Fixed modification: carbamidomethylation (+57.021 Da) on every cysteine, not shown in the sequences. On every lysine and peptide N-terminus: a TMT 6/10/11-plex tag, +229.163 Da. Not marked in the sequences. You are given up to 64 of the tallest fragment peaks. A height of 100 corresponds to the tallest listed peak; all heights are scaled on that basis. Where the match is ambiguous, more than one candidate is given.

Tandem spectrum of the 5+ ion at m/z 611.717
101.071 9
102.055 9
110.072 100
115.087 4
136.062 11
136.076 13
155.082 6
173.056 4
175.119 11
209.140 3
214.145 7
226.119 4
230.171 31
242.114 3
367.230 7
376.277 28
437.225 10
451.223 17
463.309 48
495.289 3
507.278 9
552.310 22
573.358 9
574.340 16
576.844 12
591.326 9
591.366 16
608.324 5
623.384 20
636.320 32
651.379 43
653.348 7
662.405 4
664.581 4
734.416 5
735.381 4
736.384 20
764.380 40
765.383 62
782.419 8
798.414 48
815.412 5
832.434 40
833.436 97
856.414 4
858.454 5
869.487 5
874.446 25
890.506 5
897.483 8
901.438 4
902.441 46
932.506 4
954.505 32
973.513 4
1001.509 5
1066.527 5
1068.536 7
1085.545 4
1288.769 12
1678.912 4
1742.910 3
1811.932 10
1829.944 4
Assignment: HQGVM[+15.9949]VGMGQKDSYVGDEAQSK
Confidence: 0.99
Lower-ranked matches: n/a
PTMs: oxidation on M5 | Chemical formula: C121[13C]12H215N32[15N]3O42S2 | Calculated monoisotopic mass: 3053.5519 Da | Share of listed intensity explained: 48% | Bond coverage: 14 of 21 | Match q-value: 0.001 | Neutral mass: 3053.549 Da
Fragment assignments:
Q immonium	101.071
E immonium	102.055
H immonium	110.072
Y immonium	136.076
internal-GD	173.056
tag ion	230.171
b1	367.230
y1	376.277
y2	463.309
b2	495.289
b3	552.310
y3-H2O	573.358
y3-NH3	574.340
y3	591.366
a4	623.384
b4	651.379
y4	662.405
b5-CH4SO	734.416
b5	798.414
a6	869.487
b7-CH4SO	890.506
b6	897.483
b7	954.505
b8	1085.545
b12-CH4SO	1678.912
b12	1742.910
b13-H2O	1811.932
b13	1829.944

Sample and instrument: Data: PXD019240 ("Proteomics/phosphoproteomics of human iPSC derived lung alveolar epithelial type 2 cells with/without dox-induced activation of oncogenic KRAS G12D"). The material is from Homo sapiens. For digestion, trypsin was used. Instrument for these spectra: Q Exactive HF-X. The peak lists were processed by MaxQuant, which moves fragments of known charge to their 1+ m/z.